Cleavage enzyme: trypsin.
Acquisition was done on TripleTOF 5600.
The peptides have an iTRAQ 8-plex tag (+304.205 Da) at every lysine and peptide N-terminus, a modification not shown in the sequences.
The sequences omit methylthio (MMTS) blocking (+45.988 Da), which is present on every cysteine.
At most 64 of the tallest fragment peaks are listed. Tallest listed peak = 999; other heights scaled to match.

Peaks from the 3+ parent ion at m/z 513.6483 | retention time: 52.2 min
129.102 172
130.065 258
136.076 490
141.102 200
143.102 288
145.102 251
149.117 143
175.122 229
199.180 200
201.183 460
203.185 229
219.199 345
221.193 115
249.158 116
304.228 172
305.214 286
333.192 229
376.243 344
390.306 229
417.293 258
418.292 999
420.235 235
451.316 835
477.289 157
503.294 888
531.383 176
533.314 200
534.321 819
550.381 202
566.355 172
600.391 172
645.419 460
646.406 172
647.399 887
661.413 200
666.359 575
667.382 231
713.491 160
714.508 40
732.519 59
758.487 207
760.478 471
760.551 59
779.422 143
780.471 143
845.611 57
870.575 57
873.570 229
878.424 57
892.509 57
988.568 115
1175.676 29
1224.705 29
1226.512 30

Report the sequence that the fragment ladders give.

The precursor ion at m/z 513.6483 carries charge 3+, so its neutral mass is 1537.923 Da.

y series (read from the C-terminus; start 19.018, water plus a proton):
y1 175.122: +156.104 = R
y3 333.192: +158.070 = tentatively A + S, or G + T, order unknown
y5 503.294: +170.102 = tentatively A + V, or G + L/I, order unknown
y6 666.359: +163.065 = Y
y8 892.509: +226.150 = a gap consistent with L/I + L/I
Delta (MH+ - last y): 646.42 = residues left unassigned

The b series goes from the N-terminus, and its starting value is a proton (1.007):
b1 376.243: +375.236 = A with the terminal +304.21
b2 477.289: +101.046 = T
b3 534.321: +57.032 = G
b4 647.399: +113.078 = L/I
b5 760.478: +113.079 = L/I
b6 873.570: +113.092 = L/I

These steps get as far as ATGLLLY[gap 170.102][gap 158.070]R, leaving the gaps open. L is written for L/I.

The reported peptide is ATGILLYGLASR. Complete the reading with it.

The gap of 170.102 is GL, calculated 170.106.
The gap of 158.070 is AS, calculated 158.069.
Total: 1537.913 Da calculated, 1537.923 Da from the precursor.

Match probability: 90%
Fragment ions:
136.076 → immonium Y
175.122 → y1
305.214 → tag ion
333.192 → y3
376.243 → b1
477.289 → b2
503.294 → y5
534.321 → b3
647.399 → b4
666.359 → y6
760.478 → b5
873.570 → b6
892.509 → y8
988.568 → y9-NH3